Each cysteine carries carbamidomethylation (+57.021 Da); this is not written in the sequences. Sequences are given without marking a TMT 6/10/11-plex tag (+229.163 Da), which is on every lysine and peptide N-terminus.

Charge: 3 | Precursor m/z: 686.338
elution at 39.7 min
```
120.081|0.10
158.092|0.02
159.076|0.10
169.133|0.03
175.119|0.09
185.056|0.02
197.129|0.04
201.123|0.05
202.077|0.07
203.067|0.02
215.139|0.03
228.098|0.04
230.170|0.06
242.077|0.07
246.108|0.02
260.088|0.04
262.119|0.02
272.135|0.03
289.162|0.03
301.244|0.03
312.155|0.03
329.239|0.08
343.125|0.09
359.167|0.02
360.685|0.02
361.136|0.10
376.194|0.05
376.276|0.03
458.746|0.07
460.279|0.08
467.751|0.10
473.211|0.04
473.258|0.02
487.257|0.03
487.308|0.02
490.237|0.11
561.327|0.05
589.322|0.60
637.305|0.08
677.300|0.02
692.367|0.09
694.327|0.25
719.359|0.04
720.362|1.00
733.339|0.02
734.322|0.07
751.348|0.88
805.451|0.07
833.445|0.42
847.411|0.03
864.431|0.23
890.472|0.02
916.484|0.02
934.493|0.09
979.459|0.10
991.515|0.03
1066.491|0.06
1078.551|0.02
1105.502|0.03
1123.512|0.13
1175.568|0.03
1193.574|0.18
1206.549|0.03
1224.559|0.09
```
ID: IMEMISGSDLGGFNSNR
ID confidence: 90%
Also possible: n/a
Modified residues: only the fixed ones
Molecular formula: C83[13C]4H142N23[15N]O29S2
Calculated mass: 2055.9921 Da
Intensity explained: 47%
Observed mass: 2055.992 Da
Peak identities: imm F at 120.08 | y1-NH3 at 158.09 | y1 at 175.12 | int. SD-H2O at 185.06 | int. IS at 201.12 | int. SD at 203.07 | cleaved tag at 230.17 | int. GSD-H2O at 242.08 | int. GSD at 260.09 | int. FN at 262.12 | y2-NH3 at 272.14 | y2 at 289.16 | y3-NH3 at 359.17 | y3 at 376.19 | y4-NH3 at 473.21 | y4 at 490.24 | y5 at 637.31 | y6-NH3 at 677.30 | y6 at 694.33 | y7-H2O at 733.34 | y7-NH3 at 734.32 | y7 at 751.35 | y8-NH3 at 847.41 | y8 at 864.43 | b6-H2O at 916.48 | b6 at 934.49 | y9 at 979.46 | b7 at 991.52 | y10 at 1066.49 | b8 at 1078.55 | y11-H2O at 1105.50 | y11 at 1123.51 | b9-H2O at 1175.57 | b9 at 1193.57

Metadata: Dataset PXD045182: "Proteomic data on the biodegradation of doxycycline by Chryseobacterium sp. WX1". The sample was prepared from Chryseobacterium sp. P567. Protease: trypsin. Fragmentation: HCD; instrument: Orbitrap Exploris 480.